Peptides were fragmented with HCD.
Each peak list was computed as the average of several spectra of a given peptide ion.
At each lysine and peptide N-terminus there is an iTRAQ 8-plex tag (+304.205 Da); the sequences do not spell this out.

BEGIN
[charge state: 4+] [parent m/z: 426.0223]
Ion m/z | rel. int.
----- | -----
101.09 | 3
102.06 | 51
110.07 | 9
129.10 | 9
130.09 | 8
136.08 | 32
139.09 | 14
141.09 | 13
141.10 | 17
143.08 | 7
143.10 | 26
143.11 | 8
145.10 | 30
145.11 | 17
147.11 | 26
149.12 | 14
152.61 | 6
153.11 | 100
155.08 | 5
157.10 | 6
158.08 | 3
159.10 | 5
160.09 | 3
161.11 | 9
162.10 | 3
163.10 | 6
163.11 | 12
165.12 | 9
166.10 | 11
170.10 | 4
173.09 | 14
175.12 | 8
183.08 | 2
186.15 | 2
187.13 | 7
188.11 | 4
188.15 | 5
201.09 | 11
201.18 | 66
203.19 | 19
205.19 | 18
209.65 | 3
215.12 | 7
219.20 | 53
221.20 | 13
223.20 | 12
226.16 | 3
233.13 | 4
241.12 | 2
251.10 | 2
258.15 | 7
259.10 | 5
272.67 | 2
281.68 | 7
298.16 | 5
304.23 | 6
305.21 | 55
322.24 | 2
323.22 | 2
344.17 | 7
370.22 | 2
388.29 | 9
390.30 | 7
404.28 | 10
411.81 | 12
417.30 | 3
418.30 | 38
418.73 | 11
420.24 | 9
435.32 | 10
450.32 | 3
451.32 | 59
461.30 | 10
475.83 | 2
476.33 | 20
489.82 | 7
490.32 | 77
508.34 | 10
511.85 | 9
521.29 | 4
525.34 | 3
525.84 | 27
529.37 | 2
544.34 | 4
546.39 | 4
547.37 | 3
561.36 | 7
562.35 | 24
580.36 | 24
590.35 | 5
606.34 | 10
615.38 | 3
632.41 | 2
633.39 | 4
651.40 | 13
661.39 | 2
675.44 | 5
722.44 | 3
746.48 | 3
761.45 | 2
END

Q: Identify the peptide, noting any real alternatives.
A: LKEAAEK
Conf.: almost certain

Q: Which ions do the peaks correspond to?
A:
102.06  imm. E
226.16  y1 2+
281.68  y2-H2O 2+
305.21  intact tag
390.30  a1
418.30  b1
451.32  y1
490.32  b3 2+
525.84  b4 2+
561.36  b5 2+
562.35  y2-H2O
580.36  y2
633.39  y3-H2O
651.40  y3
722.44  y4

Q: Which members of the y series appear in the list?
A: y1, y2, y3 and y4.

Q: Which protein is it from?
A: Chaperone protein DnaK (dnaK, P0A6Y8), residues 262 to 268.

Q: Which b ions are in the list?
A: b1, b3, b4 and b5.

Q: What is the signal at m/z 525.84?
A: Ion b4 2+ is the peak at m/z 525.84: the first 4 residues (LKEA), charge 2+.